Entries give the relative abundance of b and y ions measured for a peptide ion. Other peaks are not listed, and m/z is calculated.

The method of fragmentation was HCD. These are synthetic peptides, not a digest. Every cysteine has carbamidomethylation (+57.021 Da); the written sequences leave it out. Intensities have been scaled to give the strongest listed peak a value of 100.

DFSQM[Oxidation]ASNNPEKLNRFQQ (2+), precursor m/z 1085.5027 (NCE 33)
1) [147.0764,14] <y1>
2) [263.1026,32] <b2>
3) [350.1347,7] <b3>
4) [478.1932,9] <b4>
5) [578.3045,17] <y4>
6) [625.2286,9] <b5>
7) [692.3475,56] <y5>
8) [696.2657,13] <b6>
9) [737.8735,18] <y12^2>
10) [773.3920,14] <y13^2>
11) [805.4315,49] <y6>
12) [933.5265,48] <y7>
13) [954.4551,14] <y16^2>
14) [1027.9893,9] <y17^2>
15) [1159.6218,100] <y9>
16) [1273.6648,25] <y10>
17) [1474.7397,12] <y12>

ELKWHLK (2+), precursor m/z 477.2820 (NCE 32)
1) [147.1128,78] <y1>
2) [243.1339,7] <b2>
3) [260.1969,52] <y2>
4) [356.2187,32] <y5^2>
5) [371.2289,3] <b3>
6) [397.2558,52] <y3>
7) [404.2292,12] <b6^2>
8) [412.7607,28] <y6^2>
9) [557.3082,7] <b4>
10) [583.3351,100] <y4>
11) [694.3671,15] <b5>
12) [711.4301,64] <y5>
13) [807.4512,19] <b6>
14) [824.5141,5] <y6>

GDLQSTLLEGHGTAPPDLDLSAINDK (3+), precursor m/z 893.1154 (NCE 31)
1) [147.1128,21] <y1>
2) [173.0557,11] <b2>
3) [262.1397,20] <y2>
4) [286.1397,30] <b3>
5) [376.1827,44] <y3>
6) [414.1983,8] <b4>
7) [489.2667,15] <y4>
8) [560.3038,14] <y5>
9) [600.8090,17] <y11^2>
10) [602.2780,6] <b6>
11) [647.3359,31] <y6>
12) [649.3353,100] <y12^2>
13) [739.3677,7] <b15^2>
14) [760.4199,28] <y7>
15) [832.4179,4] <y16^2>
16) [875.4469,25] <y8>
17) [981.9920,6] <y19^2>
18) [988.5309,14] <y9>
19) [1038.5341,7] <y20^2>
20) [1089.0579,4] <y21^2>
21) [1103.5579,11] <y10>
22) [1132.5739,8] <y22^2>
23) [1151.5691,17] <b11>
24) [1200.6107,34] <y11>
25) [1208.5906,15] <b12>
26) [1297.6635,62] <y12>
27) [1309.6383,4] <b13>
28) [1368.7006,6] <y13>
29) [1380.6754,13] <b14>
30) [1526.7697,7] <y15>

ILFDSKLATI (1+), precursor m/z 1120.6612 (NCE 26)
1) [489.2708,10] <b4>
2) [545.3657,7] <y5>
3) [576.3028,12] <b5>
4) [632.3978,14] <y6>
5) [704.3978,34] <b6>
6) [747.4247,10] <y7>
7) [817.4818,77] <b7>
8) [888.5189,100] <b8>
9) [894.4931,7] <y8>
10) [989.5666,46] <b9>
11) [1007.5771,7] <y9>